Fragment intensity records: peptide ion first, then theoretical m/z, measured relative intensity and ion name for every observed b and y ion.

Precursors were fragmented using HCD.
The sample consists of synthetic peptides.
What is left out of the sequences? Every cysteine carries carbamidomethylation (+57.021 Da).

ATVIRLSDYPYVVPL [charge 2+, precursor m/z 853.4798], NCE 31
132.102 <0.03> y1
229.155 <1.00> y2
328.223 <0.09> y3
385.245 <0.01> b4
510.280 <0.04> b9 2+
558.806 <0.16> b10 2+
640.338 <0.03> b11 2+
689.872 <0.03> b12 2+
856.489 <0.14> b8
1019.552 <0.17> b9
1279.668 <0.12> b11
1378.737 <0.11> b12
1477.805 <0.26> b13

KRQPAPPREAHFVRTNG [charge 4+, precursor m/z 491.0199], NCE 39
255.661 <0.13> b4 2+
285.203 <0.07> b2
291.180 <0.18> b5 2+
339.706 <0.05> b6 2+
413.262 <0.10> b3
415.717 <0.07> y7 2+
423.571 <0.04> b11 3+
447.231 <0.15> y4
451.236 <0.03> y8 2+
460.909 <0.06> y12 3+
466.283 <0.05> b8 2+
530.804 <0.18> b9 2+
546.299 <0.45> y5
566.323 <0.31> b10 2+
581.352 <0.08> b5
593.807 <0.09> y10 2+
634.852 <0.30> b11 2+
642.334 <0.43> y11 2+
690.860 <1.00> y12 2+
693.368 <0.49> y6
726.379 <0.08> y13 2+
830.427 <0.04> y7
1030.506 <0.06> y9

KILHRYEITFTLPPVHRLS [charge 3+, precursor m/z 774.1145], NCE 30
106.050 <0.02> y1
110.071 <0.16> imm(H)
219.134 <0.02> y2
242.186 <0.07> b2
354.711 <0.07> y6 2+
403.238 <0.64> y7 2+
470.772 <0.04> b7 2+
527.314 <0.05> b8 2+
577.838 <0.15> b9 2+
651.372 <0.18> b10 2+
701.896 <0.28> b11 2+
708.415 <0.23> y6
758.438 <0.16> b12 2+
805.468 <1.00> y7
918.552 <0.08> y8
940.536 <0.04> b7
1019.600 <0.06> y9
1040.078 <0.08> y17 2+

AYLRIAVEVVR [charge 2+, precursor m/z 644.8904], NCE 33
175.119 <1.00> y1
235.108 <0.32> b2
274.187 <0.04> y2
348.192 <0.05> b3
373.256 <0.33> y3
458.766 <0.03> b8 2+
471.298 <0.07> y8 2+
502.298 <0.14> y4
504.293 <0.19> b4
527.840 <0.10> y9 2+
601.367 <0.20> y5
672.404 <0.45> y6
688.414 <0.04> b6
785.488 <0.55> y7
787.482 <0.15> b7
916.525 <0.78> b8
1015.594 <0.46> b9
1114.662 <0.30> b10

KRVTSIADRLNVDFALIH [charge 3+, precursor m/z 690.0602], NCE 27
156.077 <1.00> y1
269.161 <0.19> y2
285.203 <0.01> b2
382.245 <0.02> y3
453.282 <0.01> y4
514.304 <0.01> b9 2+
599.341 <0.03> y10 2+
600.350 <0.05> y5
677.402 <0.01> b12 2+
715.377 <0.01> y6
734.915 <0.22> b13 2+
808.449 <0.05> b14 2+
842.954 <0.01> y15 2+
843.968 <0.22> b15 2+
871.500 <0.03> b8
892.489 <0.04> y16 2+
900.510 <0.57> b16 2+
957.052 <0.81> b17 2+
1041.573 <0.01> y9

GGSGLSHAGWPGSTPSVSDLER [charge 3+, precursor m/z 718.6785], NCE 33
115.050 <0.01> b2
175.119 <0.11> y1
202.082 <0.02> b3
304.162 <0.02> y2
372.188 <0.02> b5
417.246 <0.14> y3
451.733 <0.43> y8 2+
502.256 <0.05> y9 2+
504.238 <0.03> b11 2+
532.273 <0.06> y4
532.749 <0.04> b12 2+
576.265 <0.03> b13 2+
596.279 <0.06> b7
619.305 <0.29> y5
622.810 <0.09> y12 2+
667.316 <0.07> b8
718.373 <0.36> y6
724.337 <0.10> b9
768.365 <0.02> b17 2+
805.405 <0.32> y7
902.458 <1.00> y8
910.417 <0.47> b10
948.466 <0.02> y18 2+
1003.505 <0.06> y9
1064.491 <0.07> b12
1090.537 <0.05> y10
1147.559 <0.05> y11
1151.523 <0.02> b13
1244.612 <0.04> y12
1252.571 <0.04> b14

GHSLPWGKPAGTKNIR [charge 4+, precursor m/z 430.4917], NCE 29
175.119 <0.11> y1
195.088 <0.39> b2
265.674 <0.02> y4 2+
282.120 <0.13> b3
286.171 <0.04> y8 3+
288.203 <0.07> y2
316.198 <0.04> y5 2+
344.709 <0.02> y6 2+
380.227 <0.08> y7 2+
395.204 <0.23> b4
402.246 <0.31> y3
428.754 <1.00> y8 2+
442.254 <0.74> y12 3+
479.949 <0.03> y13 3+
492.257 <0.14> b5
492.801 <0.08> y9 2+
508.960 <0.03> y14 3+
516.275 <0.03> b10 2+
521.312 <0.41> y10 2+
595.309 <0.05> b12 2+
614.352 <0.25> y11 2+
631.389 <0.03> y5
662.878 <0.33> y12 2+
678.336 <0.03> b6
688.410 <0.11> y6
735.357 <0.06> b7
759.447 <0.10> y7
856.500 <0.27> y8

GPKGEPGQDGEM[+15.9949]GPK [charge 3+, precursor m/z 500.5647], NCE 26
155.081 <0.08> b2
244.166 <0.03> y2
283.176 <0.04> b3
283.650 <0.27> b6 2+
301.187 <0.09> y3
312.161 <0.32> b7 2+
317.647 <0.02> y6 2+
375.160 <0.16> y7 2+
376.190 <0.67> b8 2+
433.704 <0.26> b9 2+
439.190 <0.11> y8 2+
448.222 <0.12> y4
462.215 <0.11> b10 2+
469.241 <0.69> b5
516.227 <0.23> y10 2+
566.293 <0.03> b6
577.265 <0.08> y5
623.315 <0.48> b7
634.286 <0.57> y6
749.313 <1.00> y7
751.373 <0.10> b8
877.372 <0.09> y8
934.393 <0.06> y9

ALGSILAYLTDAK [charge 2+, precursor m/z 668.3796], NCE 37
147.113 <0.15> y1
185.128 <1.00> b2
218.150 <0.54> y2
242.150 <0.28> b3
329.182 <0.39> b4
333.177 <0.36> y3
434.225 <0.74> y4
442.266 <0.17> b5
547.309 <0.49> y5
555.350 <0.01> b6
576.319 <0.01> y11 2+
710.372 <0.54> y6
781.409 <0.70> y7
894.493 <0.61> y8
1007.577 <0.12> y9
1094.609 <0.06> y10
1151.631 <0.26> y11